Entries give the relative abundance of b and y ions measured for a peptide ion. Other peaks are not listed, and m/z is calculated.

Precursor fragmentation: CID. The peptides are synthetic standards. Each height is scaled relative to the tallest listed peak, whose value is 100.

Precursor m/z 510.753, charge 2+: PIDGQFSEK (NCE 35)
(147.113 1) y1
(211.144 13) b2
(276.155 1) y2
(319.661 1) y5^2
(326.171 7) b3
(348.172 1) y6^2
(363.187 3) y3
(383.193 1) b4
(405.685 1) y7^2
(462.227 1) y8^2
(638.314 1) y5
(658.320 1) b6
(695.336 13) y6
(745.352 1) b7
(810.363 100) y7
(874.394 2) b8
(923.447 11) y8

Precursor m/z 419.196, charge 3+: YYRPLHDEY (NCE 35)
(182.081 12) y1
(242.121 1) b3^2
(282.108 1) y4^2
(311.124 1) y2
(327.134 2) b2
(338.650 1) y5^2
(347.190 1) b5^2
(387.177 1) y6^2
(415.719 1) b6^2
(426.151 1) y3
(465.227 10) y7^2
(473.233 11) b7^2
(483.235 1) b3
(537.754 100) b8^2
(546.759 19) y8^2
(563.210 1) y4
(580.288 1) b4
(676.294 1) y5
(693.372 1) b5
(773.346 1) y6
(830.431 1) b6
(929.448 1) y7
(945.458 1) b7

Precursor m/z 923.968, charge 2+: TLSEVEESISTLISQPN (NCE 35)
(302.171 1) b3
(445.204 18) y4
(530.282 3) b5
(558.288 10) y5
(659.325 1) b6
(671.372 15) y6
(772.420 9) y7
(788.367 100) b7
(859.452 46) y8
(875.399 4) b8
(972.536 5) y9
(988.483 18) b9
(1059.568 11) y10
(1075.515 1) b10
(1176.563 6) b11
(1188.611 4) y11
(1289.647 15) b12
(1317.653 6) y12
(1402.731 61) b13
(1416.722 2) y13
(1489.763 6) b14
(1545.764 1) y14
(1617.822 32) b15
(1632.796 1) y15
(1714.875 2) b16

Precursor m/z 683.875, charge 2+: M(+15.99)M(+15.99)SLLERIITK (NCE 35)
(248.160 39) y2
(295.078 10) b2
(361.245 12) y3
(380.240 1) y6^2
(382.110 9) b3
(447.215 29) b7^2
(474.329 7) y4
(493.324 3) y8^2
(495.194 18) b4
(503.757 22) b8^2
(536.840 9) y9^2
(560.299 19) b9^2
(608.278 10) b5
(610.358 33) y10^2
(610.823 33) b10^2
(630.430 64) y5
(737.321 13) b6
(759.472 23) y6
(872.556 26) y7
(893.422 16) b7
(985.640 22) y8
(1006.506 26) b8
(1072.672 26) y9
(1119.590 100) b9
(1219.708 13) y10
(1220.638 65) b10

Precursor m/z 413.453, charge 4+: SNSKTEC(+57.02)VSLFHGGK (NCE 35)
(131.081 1) y3^2
(147.113 3) y1
(202.082 9) b2
(204.134 1) y2
(209.108 1) b4^2
(220.127 1) y6^3
(249.138 2) y7^3
(261.156 2) y3
(273.145 2) y5^2
(282.161 2) y8^3
(289.114 1) b3
(324.153 3) b6^2
(329.687 2) y6^2
(335.504 7) y9^3
(373.203 18) y7^2
(378.518 5) y10^3
(398.215 13) y4
(404.169 24) b7^2
(412.201 1) y11^3
(417.209 1) b4
(422.737 13) y8^2
(453.703 3) b8^2
(454.899 5) y12^3
(464.219 2) b12^3
(483.226 5) b13^3
(483.910 100) y13^3
(497.219 11) b9^2
(502.753 12) y9^2
(518.257 11) b5
(521.924 15) y14^3
(545.283 6) y5
(567.274 2) y10^2
(617.798 4) y11^2
(627.295 1) b11^2
(647.299 1) b6
(658.367 2) y6
(745.399 2) y7
(807.330 1) b7
(844.468 1) y8
(906.399 1) b8